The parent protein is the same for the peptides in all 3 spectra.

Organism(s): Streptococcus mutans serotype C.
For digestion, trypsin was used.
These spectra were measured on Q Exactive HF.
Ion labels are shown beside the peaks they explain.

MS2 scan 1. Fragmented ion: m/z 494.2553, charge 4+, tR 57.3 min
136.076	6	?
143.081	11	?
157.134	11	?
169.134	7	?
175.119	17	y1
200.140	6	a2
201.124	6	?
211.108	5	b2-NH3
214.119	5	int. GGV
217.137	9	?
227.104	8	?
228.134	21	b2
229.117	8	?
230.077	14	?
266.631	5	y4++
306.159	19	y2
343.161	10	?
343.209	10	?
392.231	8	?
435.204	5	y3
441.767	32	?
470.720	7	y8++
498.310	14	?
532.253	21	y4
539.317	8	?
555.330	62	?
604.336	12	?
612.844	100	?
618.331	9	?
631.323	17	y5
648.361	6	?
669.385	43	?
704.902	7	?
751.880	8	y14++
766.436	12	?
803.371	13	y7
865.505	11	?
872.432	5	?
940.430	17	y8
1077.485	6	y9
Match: VQIMGGVVLHHGDVPEMR
Conf.: firm

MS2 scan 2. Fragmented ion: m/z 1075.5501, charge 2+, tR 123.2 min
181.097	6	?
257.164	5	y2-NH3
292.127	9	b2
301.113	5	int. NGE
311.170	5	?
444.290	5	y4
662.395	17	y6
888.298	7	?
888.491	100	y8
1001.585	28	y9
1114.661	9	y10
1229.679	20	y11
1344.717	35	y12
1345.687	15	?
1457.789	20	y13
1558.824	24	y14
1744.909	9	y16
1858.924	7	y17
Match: YQNGETLDDLLPEAFAVVR
Conf.: good

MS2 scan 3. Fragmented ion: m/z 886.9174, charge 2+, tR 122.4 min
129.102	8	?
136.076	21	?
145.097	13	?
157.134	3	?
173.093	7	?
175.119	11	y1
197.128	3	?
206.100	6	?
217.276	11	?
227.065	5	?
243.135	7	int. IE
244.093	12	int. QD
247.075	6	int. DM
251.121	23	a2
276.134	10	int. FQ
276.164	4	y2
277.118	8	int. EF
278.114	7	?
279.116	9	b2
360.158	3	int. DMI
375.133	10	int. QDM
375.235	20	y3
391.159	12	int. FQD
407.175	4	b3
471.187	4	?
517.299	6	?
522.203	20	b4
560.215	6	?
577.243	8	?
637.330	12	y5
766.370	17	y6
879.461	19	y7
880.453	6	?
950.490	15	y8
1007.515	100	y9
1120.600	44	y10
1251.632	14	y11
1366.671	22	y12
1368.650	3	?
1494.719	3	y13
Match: MFQDMIGAIEFDVTR
Conf.: firm

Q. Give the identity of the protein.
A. Protein translocase subunit SecA (secA, Q8DSF0).

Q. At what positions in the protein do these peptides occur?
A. YQNGETLDDLLPEAFAVVR (52-70), VQIMGGVVLHHGDVPEMR (84-101), MFQDMIGAIEFDVTR (760-774).

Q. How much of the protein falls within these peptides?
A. 6%, that is 52 of 839 residues.